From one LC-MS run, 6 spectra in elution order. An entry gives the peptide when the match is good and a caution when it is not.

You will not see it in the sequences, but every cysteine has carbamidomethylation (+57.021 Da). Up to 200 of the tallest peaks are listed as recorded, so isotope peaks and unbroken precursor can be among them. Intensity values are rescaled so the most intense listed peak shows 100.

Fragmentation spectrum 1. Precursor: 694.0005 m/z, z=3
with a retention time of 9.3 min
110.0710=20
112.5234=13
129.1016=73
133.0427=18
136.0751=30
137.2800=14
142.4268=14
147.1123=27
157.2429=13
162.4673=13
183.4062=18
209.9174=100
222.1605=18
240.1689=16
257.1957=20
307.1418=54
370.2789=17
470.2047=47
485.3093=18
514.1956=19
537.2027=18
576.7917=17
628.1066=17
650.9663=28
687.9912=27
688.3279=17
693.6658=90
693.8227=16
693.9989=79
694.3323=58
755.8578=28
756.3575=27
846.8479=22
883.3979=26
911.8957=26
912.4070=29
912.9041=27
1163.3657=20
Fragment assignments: 147.1123 -> y(1) +K, 307.1418 -> y(2) +C, 470.2047 -> y(3) +Y, 257.1957 -> b(2) +KK, 129.1016 -> b(2)(2+), 370.2789 -> b(3) +L, 485.3093 -> b(4) +D, 846.8479 -> y(15)-18(2+), 240.1689 -> b(2)-17, 687.9912 -> prec-18(3+), 110.0710 -> imm H, 133.0427 -> imm C(cam), 136.0751 -> imm Y, 688.3279 -> prec-18(3+) 13C
ID: KKLDSTNANSHEGEVYCK
ID confidence: strong, 90%
Modifications: only the fixed ones; Calculated mass: 2078.9691 Da; Share of listed intensity explained: 36%; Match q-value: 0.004

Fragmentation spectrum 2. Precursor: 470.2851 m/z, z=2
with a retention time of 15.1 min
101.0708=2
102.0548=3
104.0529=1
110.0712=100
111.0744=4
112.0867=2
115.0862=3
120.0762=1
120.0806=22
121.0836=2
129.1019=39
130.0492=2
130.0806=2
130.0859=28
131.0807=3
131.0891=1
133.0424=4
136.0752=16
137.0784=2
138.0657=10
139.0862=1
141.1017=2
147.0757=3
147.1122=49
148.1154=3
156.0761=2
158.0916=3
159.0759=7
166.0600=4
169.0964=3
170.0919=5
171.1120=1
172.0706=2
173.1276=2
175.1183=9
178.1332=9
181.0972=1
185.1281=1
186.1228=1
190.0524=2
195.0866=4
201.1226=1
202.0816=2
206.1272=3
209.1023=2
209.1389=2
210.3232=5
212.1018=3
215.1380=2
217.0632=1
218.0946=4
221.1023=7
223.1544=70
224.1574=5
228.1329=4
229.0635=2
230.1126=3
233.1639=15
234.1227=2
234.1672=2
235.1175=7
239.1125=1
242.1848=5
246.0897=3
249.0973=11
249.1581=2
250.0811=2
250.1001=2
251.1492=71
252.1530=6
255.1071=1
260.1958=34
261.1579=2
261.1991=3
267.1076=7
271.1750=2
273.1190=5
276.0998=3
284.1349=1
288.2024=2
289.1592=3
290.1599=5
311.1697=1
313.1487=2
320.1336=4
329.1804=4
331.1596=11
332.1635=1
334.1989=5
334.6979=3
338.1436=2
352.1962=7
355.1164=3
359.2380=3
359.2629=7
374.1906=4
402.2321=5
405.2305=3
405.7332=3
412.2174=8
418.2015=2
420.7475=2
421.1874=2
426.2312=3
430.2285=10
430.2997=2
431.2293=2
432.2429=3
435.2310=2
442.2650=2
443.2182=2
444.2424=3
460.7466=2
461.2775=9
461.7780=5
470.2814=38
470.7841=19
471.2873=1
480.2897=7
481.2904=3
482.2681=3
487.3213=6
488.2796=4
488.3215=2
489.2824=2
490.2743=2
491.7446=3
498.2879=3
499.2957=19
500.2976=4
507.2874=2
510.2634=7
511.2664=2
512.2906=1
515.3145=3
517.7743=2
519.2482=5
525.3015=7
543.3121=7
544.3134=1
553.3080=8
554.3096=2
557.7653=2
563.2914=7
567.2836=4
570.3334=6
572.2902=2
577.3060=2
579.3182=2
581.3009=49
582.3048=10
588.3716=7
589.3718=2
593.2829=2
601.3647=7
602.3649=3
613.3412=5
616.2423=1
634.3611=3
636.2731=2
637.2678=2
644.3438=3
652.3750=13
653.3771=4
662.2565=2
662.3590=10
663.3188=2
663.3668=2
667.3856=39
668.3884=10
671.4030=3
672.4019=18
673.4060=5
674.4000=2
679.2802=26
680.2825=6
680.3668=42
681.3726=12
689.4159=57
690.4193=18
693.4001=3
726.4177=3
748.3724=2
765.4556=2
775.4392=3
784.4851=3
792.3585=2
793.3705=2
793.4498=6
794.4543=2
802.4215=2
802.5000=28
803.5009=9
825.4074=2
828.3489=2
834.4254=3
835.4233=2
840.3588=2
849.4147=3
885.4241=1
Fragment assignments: 147.1122 -> y(1) +K, 260.1958 -> y(2) +L, 359.2629 -> y(3) +V, 430.2997 -> y(4) +A, 487.3213 -> y(5) +G, 588.3716 -> y(6) +T, 689.4159 -> y(7) +T, 802.5000 -> y(8) +L, 251.1492 -> b(2) +HL, 352.1962 -> b(3) +T, 510.2634 -> b(5) +TG, 581.3009 -> b(6) +A, 680.3668 -> b(7) +V, 793.4498 -> b(8) +L, 129.1019 -> y(1)-18, 130.0859 -> y(1)-17, 242.1848 -> y(2)-18, 671.4030 -> y(7)-18, 784.4851 -> y(8)-18, 435.2310 -> b(4)-18, 563.2914 -> b(6)-18, 662.3590 -> b(7)-18, 775.4392 -> b(8)-18, 223.1544 -> a(2), 482.2681 -> a(5), 553.3080 -> a(6), 652.3750 -> a(7), 765.4556 -> a(8), 461.2775 -> prec-18(2+), 470.2814 -> prec(2+), 131.0807 -> TG-28 internal, 159.0759 -> TG internal, 171.1120 -> AV internal, 212.1018 -> TGA-18 internal, 215.1380 -> LT internal, 228.1329 -> GAV internal, 230.1126 -> TGA internal, 329.1804 -> TGAV internal, 331.1596 -> TTGA internal, 110.0712 -> imm H, 111.0744 -> imm H 13C, 131.0891 -> y(1)-17 13C, 148.1154 -> y(1) 13C, 224.1574 -> a(2) 13C, 252.1530 -> b(2) 13C, 261.1991 -> y(2) 13C, 332.1635 -> TTGA internal 13C, 461.7780 -> prec-18(2+) 13C, 470.7841 -> prec(2+) 13C, 471.2873 -> prec(2+) 13C2, 488.3215 -> y(5) 13C, 511.2664 -> b(5) 13C, 554.3096 -> a(6) 13C, 582.3048 -> b(6) 13C, 589.3718 -> y(6) 13C, 653.3771 -> a(7) 13C, 663.3668 -> b(7)-18 13C, 681.3726 -> b(7) 13C, 690.4193 -> y(7) 13C, 794.4543 -> b(8) 13C, 803.5009 -> y(8) 13C
ID: HLTTGAVLK
ID confidence: very strong, 99%
Modifications: none; Calculated mass: 938.5549 Da; Share of listed intensity explained: 60%; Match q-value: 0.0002

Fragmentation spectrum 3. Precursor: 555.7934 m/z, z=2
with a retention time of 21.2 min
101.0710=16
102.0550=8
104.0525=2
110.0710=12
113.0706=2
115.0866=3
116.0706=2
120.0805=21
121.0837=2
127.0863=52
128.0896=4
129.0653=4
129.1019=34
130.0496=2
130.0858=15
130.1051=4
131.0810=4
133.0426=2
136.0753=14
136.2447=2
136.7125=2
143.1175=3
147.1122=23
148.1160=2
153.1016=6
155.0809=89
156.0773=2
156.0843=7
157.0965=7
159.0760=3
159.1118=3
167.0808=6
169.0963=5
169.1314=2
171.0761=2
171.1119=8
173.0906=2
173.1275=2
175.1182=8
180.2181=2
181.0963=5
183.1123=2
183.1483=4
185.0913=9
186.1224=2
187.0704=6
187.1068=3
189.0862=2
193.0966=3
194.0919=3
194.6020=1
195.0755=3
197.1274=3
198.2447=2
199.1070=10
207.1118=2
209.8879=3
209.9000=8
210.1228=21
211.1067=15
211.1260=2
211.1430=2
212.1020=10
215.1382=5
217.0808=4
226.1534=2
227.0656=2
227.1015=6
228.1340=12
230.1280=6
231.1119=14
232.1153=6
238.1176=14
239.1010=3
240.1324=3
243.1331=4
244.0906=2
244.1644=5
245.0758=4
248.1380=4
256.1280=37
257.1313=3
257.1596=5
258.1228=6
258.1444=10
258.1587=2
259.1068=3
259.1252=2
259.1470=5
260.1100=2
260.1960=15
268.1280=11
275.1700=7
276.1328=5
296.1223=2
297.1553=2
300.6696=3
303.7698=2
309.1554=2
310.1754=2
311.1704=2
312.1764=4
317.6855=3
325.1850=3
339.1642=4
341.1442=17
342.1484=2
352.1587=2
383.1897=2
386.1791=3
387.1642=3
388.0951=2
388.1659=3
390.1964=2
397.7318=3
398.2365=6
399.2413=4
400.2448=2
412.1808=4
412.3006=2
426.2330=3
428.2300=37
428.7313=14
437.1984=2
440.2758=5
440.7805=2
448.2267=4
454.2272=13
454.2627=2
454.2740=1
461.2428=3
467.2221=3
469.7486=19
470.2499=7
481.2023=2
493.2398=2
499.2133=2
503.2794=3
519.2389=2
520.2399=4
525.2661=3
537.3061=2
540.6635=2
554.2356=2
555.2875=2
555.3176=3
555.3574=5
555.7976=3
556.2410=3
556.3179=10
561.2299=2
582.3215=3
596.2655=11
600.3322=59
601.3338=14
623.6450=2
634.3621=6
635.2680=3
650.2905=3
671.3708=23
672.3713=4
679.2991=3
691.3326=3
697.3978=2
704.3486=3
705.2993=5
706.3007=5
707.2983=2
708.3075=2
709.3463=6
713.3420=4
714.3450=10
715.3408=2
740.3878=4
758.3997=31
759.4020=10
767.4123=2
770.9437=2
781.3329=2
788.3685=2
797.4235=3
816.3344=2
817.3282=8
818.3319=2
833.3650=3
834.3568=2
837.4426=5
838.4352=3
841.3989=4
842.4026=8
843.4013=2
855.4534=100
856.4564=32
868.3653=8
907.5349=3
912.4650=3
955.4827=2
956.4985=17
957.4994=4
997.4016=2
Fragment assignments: 147.1122 -> y(1) +K, 260.1960 -> y(2) +L, 503.2794 -> y(4) +NE, 600.3322 -> y(5) +P, 300.6696 -> y(5)(2+), 671.3708 -> y(6) +A, 758.3997 -> y(7) +S, 855.4534 -> y(8) +P, 428.2300 -> y(8)(2+), 956.4985 -> y(9) +T, 155.0809 -> b(2) +GP, 256.1280 -> b(3) +T, 129.1019 -> y(1)-18, 130.0858 -> y(1)-17, 582.3215 -> y(5)-18, 740.3878 -> y(7)-18, 837.4426 -> y(8)-18, 469.7486 -> y(9)-18(2+), 238.1176 -> b(3)-18, 493.2398 -> b(6)-18, 834.3568 -> b(9)-17, 127.0863 -> a(2), 228.1340 -> a(3), 131.0810 -> SA-28 internal, 157.0965 -> PS-28 internal, 159.0760 -> SA internal, 167.0808 -> PS-18 internal, 169.0963 -> AP internal, 171.1119 -> PT-28 internal, 181.0963 -> PT-18 internal, 185.0913 -> PS internal, 199.1070 -> PT internal, 212.1020 -> PN internal, 215.1382 -> EL-28 internal, 243.1331 -> EL internal, 244.0906 -> NE internal, 341.1442 -> PNE internal, 383.1897 -> PTPS internal, 412.1808 -> APNE internal, 454.2272 -> PNEL internal, 467.2221 -> PSAPN internal, 596.2655 -> PSAPNE internal, 102.0550 -> imm E, 128.0896 -> a(2) 13C, 130.1051 -> y(1)-18 13C, 148.1160 -> y(1) 13C, 156.0843 -> b(2) 13C, 257.1313 -> b(3) 13C, 342.1484 -> PNE internal 13C, 428.7313 -> y(8)(2+) 13C, 470.2499 -> y(9)-18(2+) 13C, 601.3338 -> y(5) 13C, 672.3713 -> y(6) 13C, 759.4020 -> y(7) 13C, 856.4564 -> y(8) 13C, 957.4994 -> y(9) 13C
ID: GPTPSAPNELK
ID confidence: very strong, 99%
Modifications: none; Calculated mass: 1109.5717 Da; Share of listed intensity explained: 60%; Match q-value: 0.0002

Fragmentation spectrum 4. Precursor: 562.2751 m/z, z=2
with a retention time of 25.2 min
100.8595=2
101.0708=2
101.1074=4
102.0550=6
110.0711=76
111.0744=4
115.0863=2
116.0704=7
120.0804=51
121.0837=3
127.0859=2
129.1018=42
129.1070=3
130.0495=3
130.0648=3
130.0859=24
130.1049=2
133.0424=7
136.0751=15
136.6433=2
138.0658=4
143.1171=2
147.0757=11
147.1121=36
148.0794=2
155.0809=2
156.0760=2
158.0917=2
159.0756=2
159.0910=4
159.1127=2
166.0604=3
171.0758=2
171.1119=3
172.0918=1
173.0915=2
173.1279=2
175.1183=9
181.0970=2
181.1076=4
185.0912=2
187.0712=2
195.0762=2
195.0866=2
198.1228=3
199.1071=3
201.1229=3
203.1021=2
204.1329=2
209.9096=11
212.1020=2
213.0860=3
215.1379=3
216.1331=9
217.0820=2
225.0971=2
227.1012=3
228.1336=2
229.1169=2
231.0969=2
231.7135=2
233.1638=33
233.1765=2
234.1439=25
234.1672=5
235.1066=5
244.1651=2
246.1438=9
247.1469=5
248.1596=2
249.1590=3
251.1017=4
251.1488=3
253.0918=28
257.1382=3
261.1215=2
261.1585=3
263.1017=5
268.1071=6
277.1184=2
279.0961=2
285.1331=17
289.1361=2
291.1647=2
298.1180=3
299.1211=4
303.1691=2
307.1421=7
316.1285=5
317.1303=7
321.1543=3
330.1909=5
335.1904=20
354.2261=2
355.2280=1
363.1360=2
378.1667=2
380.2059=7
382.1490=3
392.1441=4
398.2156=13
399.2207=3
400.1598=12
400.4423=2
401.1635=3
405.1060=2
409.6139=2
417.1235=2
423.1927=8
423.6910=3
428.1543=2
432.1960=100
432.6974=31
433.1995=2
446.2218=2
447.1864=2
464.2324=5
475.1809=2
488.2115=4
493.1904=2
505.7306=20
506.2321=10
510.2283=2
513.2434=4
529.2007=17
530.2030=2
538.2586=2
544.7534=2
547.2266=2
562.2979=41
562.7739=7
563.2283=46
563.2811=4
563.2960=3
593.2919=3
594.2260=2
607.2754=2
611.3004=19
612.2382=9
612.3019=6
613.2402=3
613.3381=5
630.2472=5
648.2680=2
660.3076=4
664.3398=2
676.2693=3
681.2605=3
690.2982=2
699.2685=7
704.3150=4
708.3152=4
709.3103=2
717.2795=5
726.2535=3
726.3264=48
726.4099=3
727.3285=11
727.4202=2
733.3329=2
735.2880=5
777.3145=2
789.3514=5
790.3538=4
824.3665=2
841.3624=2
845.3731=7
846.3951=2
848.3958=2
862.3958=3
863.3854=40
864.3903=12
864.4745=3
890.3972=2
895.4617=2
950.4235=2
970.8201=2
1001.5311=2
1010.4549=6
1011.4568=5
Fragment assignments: 147.1121 -> y(1) +K, 234.1439 -> y(2) +S, 335.1904 -> y(3) +T, 464.2324 -> y(4) +E, 611.3004 -> y(5) +F, 726.3264 -> y(6) +D, 863.3854 -> y(7) +H, 432.1960 -> y(7)(2+), 1010.4549 -> y(8) +F, 505.7306 -> y(8)(2+), 261.1585 -> b(2) +LF, 398.2156 -> b(3) +H, 513.2434 -> b(4) +D, 660.3076 -> b(5) +F, 789.3514 -> b(6) +E, 890.3972 -> b(7) +T, 129.1018 -> y(1)-18, 130.0859 -> y(1)-17, 216.1331 -> y(2)-18, 446.2218 -> y(4)-18, 593.2919 -> y(5)-18, 708.3152 -> y(6)-18, 845.3731 -> y(7)-18, 423.1927 -> y(7)-18(2+), 380.2059 -> b(3)-18, 233.1638 -> a(2), 203.1021 -> ET-28 internal, 213.0860 -> ET-18 internal, 225.0971 -> HD-28 internal, 231.0969 -> ET internal, 235.1066 -> DF-28 internal, 253.0918 -> HD internal, 257.1382 -> FH-28 internal, 263.1017 -> DF internal, 277.1184 -> FE internal, 285.1331 -> FH internal, 378.1667 -> FET internal, 392.1441 -> DFE internal, 400.1598 -> FHD internal, 493.1904 -> DFET internal, 529.2007 -> HDFE internal, 547.2266 -> FHDF internal, 101.1074 -> imm K, 102.0550 -> imm E, 110.0711 -> imm H, 120.0804 -> imm F, 111.0744 -> imm H 13C, 121.0837 -> imm F 13C, 234.1672 -> a(2) 13C, 399.2207 -> b(3) 13C, 401.1635 -> FHD internal 13C, 423.6910 -> y(7)-18(2+) 13C, 432.6974 -> y(7)(2+) 13C, 433.1995 -> y(7)(2+) 13C2, 506.2321 -> y(8)(2+) 13C, 530.2030 -> HDFE internal 13C, 612.3019 -> y(5) 13C, 727.3285 -> y(6) 13C, 790.3538 -> b(6) 13C, 864.3903 -> y(7) 13C, 1011.4568 -> y(8) 13C
ID: LFHDFETSK
ID confidence: very strong, 99%
Modifications: none; Calculated mass: 1122.5346 Da; Share of listed intensity explained: 64%; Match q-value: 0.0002

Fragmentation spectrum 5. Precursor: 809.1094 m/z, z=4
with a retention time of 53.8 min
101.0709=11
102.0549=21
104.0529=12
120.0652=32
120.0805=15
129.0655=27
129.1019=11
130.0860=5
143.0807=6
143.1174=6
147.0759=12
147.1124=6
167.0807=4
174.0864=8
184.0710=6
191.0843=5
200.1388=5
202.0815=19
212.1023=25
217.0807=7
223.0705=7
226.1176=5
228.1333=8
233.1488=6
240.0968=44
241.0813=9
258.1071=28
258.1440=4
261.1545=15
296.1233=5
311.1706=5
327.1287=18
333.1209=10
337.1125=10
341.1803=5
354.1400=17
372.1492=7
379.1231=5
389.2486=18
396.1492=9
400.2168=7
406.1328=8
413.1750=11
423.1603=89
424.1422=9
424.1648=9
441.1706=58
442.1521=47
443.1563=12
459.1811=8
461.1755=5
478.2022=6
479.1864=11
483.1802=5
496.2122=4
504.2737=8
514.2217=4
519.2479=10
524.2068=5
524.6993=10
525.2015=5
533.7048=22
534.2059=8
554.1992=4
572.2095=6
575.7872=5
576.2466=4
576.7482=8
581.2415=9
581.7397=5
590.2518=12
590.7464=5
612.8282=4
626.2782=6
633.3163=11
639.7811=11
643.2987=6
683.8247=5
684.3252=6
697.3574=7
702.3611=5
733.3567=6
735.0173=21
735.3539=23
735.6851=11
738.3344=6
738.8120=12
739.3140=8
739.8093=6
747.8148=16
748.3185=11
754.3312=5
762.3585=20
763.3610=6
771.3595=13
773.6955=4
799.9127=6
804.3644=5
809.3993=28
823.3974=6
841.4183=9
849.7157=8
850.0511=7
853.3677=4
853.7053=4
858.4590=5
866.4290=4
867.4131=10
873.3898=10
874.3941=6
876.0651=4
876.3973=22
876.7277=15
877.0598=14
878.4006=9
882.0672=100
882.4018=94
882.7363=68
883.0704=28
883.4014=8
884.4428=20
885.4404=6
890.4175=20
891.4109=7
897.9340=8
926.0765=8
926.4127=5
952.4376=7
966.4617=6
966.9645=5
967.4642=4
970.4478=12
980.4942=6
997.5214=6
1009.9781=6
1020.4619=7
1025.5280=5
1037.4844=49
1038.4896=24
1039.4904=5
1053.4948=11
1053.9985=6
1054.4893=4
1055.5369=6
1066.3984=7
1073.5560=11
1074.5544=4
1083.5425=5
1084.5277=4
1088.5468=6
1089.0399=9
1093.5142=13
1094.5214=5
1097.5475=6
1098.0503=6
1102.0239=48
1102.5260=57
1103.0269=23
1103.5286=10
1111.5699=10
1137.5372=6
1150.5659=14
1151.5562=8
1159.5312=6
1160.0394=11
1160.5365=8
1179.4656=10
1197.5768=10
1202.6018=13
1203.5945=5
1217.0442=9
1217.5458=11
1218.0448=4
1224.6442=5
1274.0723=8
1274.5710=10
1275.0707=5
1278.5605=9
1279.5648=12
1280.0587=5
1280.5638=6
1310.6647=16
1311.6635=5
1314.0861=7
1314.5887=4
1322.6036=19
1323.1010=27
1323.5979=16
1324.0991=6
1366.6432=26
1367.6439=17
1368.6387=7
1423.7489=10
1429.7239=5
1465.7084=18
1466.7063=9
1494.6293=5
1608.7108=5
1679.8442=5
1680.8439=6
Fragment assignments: 147.1124 -> y(1) +K, 261.1545 -> y(2) +N, 389.2486 -> y(3) +K, 504.2737 -> y(4) +D, 633.3163 -> y(5) +E, 762.3585 -> y(6) +E, 890.4175 -> y(7) +Q, 1037.4844 -> y(8) +F, 519.2479 -> y(8)(2+), 1150.5659 -> y(9) +I, 575.7872 -> y(9)(2+), 1366.6432 -> y(11) +SE, 683.8247 -> y(11)(2+), 1465.7084 -> y(12) +V, 733.3567 -> y(12)(2+), 1679.8442 -> y(14) +TI, 897.9340 -> y(15)(2+) +D, 1053.4948 -> y(18)(2+) +ASH[Oxidation], 1102.0239 -> y(19)(2+) +P, 735.0173 -> y(19)(3+), 1159.5312 -> y(20)(2+) +D, 1217.0442 -> y(21)(2+) +D, 1274.0723 -> y(22)(2+) +N, 849.7157 -> y(22)(3+), 1322.6036 -> y(23)(2+) +P, 882.0672 -> y(23)(3+), 258.1071 -> b(2) +EQ, 372.1492 -> b(3) +N, 459.1811 -> b(4) +S, 129.1019 -> y(1)-18, 130.0860 -> y(1)-17, 873.3898 -> y(7)-17, 1020.4619 -> y(8)-17, 1093.5142 -> y(19)-17(2+), 1314.0861 -> y(23)-17(2+), 240.0968 -> b(2)-18, 241.0813 -> b(2)-17, 354.1400 -> b(3)-18, 441.1706 -> b(4)-18, 442.1521 -> b(4)-17, 572.2095 -> b(5)-18, 102.0549 -> a(1), 174.0864 -> NS-28 internal, 184.0710 -> NS-18 internal, 202.0815 -> NS internal, 212.1023 -> PN internal, 217.0807 -> DT internal, 327.1287 -> PND internal, 333.1209 -> NSM internal, 461.1755 -> QNSM internal, 524.2068 -> PASH[Oxidation]D internal, 101.0709 -> imm Q, 104.0529 -> imm M, 120.0805 -> imm F, 443.1563 -> b(4)-17 13C, 684.3252 -> y(11)(2+) 13C, 735.3539 -> y(19)(3+) 13C, 735.6851 -> y(19)(3+) 13C2, 763.3610 -> y(6) 13C, 850.0511 -> y(22)(3+) 13C, 874.3941 -> y(7)-17 13C, 882.4018 -> y(23)(3+) 13C, 882.7363 -> y(23)(3+) 13C2, 883.0704 -> y(23)(3+) 13C3, 1038.4896 -> y(8) 13C, 1039.4904 -> y(8) 13C2, 1053.9985 -> y(18)(2+) 13C, 1102.5260 -> y(19)(2+) 13C, 1103.0269 -> y(19)(2+) 13C2, 1103.5286 -> y(19)(2+) 13C3, 1160.0394 -> y(20)(2+) 13C, 1160.5365 -> y(20)(2+) 13C2, 1217.5458 -> y(21)(2+) 13C, 1218.0448 -> y(21)(2+) 13C2, 1274.5710 -> y(22)(2+) 13C, 1275.0707 -> y(22)(2+) 13C2, 1314.5887 -> y(23)-17(2+) 13C, 1323.1010 -> y(23)(2+) 13C, 1323.5979 -> y(23)(2+) 13C2, 1324.0991 -> y(23)(2+) 13C3, 1367.6439 -> y(11) 13C, 1368.6387 -> y(11) 13C2, 1466.7063 -> y(12) 13C, 1680.8439 -> y(14) 13C
ID: EQNSMPNDDPASH[Oxidation]DTIVSEIFQEEDKNK
ID confidence: weak, 55%
Close rivals: EQNSMPNDDP[Oxidation]ASHDTIVSEIFQEEDKNK, weak, 45%
The fragments leave the site open.

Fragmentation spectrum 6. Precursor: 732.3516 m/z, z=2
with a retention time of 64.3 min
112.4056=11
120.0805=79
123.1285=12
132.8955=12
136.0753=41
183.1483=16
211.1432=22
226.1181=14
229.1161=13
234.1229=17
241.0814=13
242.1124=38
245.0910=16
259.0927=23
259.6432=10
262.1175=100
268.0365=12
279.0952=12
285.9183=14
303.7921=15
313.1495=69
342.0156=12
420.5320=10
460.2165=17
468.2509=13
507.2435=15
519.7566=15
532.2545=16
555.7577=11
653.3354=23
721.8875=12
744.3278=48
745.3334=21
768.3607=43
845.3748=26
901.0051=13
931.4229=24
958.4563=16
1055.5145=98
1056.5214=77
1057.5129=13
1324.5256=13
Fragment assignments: 532.2545 -> y(4), 744.3278 -> y(6) +PD, 845.3748 -> y(7) +T, 958.4563 -> y(8) +L, 1055.5145 -> y(9) +P, 262.1175 -> b(2) +FN, 245.0910 -> b(2)-17, 234.1229 -> a(2), 183.1483 -> PL-28 internal, 211.1432 -> PL internal, 120.0805 -> imm F, 745.3334 -> y(6) 13C, 1056.5214 -> y(9) 13C
ID: FNFPLTPDEMPR
ID confidence: very strong, 99%
Modifications: none; Calculated mass: 1462.6915 Da; Share of listed intensity explained: 50%; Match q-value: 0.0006

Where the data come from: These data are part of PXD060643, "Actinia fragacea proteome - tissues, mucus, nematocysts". The sample was taken from Actinia fragacea. Experimental condition: extract: SDT buffer protein extract, trypsin digest. Protein cleavage by trypsin. The peptides were measured on Q Exactive HF.